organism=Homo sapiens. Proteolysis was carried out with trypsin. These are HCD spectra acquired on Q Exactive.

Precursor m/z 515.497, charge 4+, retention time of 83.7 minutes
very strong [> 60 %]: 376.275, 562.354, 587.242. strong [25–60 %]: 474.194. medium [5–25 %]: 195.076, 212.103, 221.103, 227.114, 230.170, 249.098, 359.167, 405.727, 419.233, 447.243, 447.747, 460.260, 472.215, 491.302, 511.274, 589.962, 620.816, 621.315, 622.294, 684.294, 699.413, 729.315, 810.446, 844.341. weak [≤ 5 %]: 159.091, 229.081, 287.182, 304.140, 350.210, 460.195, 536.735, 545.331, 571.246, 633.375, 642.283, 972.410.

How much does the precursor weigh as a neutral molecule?
2057.959 Da, from (m/z − 1.00728) × 4.

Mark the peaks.
W immonium 159.091 | b2+ 229.081 | tag ion 230.170 | y3++ 350.210 | internal DSR 359.167 | y1+ 376.275 | y4-NH3++ 405.727 | b4+ 472.215 | internal DSRD 474.194 | y2-NH3+ 545.331 | y2+ 562.354 | b5+ 587.242 | b6+ 684.294 | y3+ 699.413 | y4-NH3+ 810.446

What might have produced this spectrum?
[Acetyl]-ADSRDPASDQM[Oxidation]QHWK[TMT6plex]
Certainty: highly likely, 90%

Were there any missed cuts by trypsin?
1 in total, after R4.

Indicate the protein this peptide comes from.
Catalase (CAT, P04040), residues 2 to 16.

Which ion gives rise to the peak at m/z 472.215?
The peak at m/z 472.215 is b4+: the first 4 residues (ADSR), charge 1+.

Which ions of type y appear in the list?
y1, y2 and y3.